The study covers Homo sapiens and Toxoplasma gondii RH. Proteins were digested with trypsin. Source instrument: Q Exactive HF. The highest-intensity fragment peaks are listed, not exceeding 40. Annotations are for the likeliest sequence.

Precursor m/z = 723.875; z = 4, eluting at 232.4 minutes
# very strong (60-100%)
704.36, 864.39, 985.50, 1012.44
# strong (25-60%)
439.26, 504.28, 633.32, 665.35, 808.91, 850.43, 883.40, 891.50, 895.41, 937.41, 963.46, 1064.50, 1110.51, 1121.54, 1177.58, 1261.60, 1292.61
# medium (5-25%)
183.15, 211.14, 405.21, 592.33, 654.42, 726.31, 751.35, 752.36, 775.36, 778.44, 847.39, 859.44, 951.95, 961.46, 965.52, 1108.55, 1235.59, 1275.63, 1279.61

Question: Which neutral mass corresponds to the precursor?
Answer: 2891.471 Da [(m/z − 1.00728) × 4].

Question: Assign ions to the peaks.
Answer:
405.21	y3
504.28	y4
633.32	y5
704.36	y6
864.39	y7
963.46	y8
1064.50	y9
1177.58	y10
1292.61	y11
895.41	y16^2+
951.95	y17^2+
1121.54	y20^2+
1235.59	y22^2+
965.52	b18^2+
183.15	internal-PI-28
211.14	internal-PI
439.26	internal-PIVE
665.35	internal-PIVEPE

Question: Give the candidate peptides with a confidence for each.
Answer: LVPIVEPEILTDGSHDITVC(cam)AEVTER, 99%